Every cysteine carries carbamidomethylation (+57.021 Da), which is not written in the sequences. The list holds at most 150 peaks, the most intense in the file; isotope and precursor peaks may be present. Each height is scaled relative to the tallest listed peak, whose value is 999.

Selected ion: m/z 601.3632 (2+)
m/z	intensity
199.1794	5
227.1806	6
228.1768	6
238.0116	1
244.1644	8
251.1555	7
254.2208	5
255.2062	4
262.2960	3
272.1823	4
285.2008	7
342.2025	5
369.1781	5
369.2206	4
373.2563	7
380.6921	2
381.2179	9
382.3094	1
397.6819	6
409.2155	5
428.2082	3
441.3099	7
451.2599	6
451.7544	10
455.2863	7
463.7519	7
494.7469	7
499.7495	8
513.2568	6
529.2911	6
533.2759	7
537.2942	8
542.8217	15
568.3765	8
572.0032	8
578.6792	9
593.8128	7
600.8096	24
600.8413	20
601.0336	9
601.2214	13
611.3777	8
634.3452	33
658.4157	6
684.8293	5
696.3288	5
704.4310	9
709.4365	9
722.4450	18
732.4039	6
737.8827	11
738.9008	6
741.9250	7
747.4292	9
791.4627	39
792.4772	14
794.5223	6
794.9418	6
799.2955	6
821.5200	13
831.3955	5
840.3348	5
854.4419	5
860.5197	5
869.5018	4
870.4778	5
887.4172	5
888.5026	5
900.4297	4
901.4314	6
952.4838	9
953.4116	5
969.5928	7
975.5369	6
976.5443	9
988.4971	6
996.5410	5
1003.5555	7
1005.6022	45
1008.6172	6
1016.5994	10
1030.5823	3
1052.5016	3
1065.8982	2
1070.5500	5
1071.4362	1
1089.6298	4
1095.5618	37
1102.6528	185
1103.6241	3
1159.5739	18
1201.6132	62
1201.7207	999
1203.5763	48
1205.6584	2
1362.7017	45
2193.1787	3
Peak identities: y3 381.2179, y6 704.4310, y7 791.4627, y8 1005.6022, y9 1102.6528, b7 821.5200, y9-H2O^2 542.8217, parent 1201.7207
Proposed sequence: VPK(+86.04)SPIIFSK
Probability: 0.40
Precursor neutral mass: 1200.712 Da

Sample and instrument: The sample was prepared from Mus musculus. Sample details: material: kidney. Proteins were proteolysed with trypsin. Instrument used: timsTOF Pro. Fragments with a clear isotope pattern were recalculated as singly charged ions.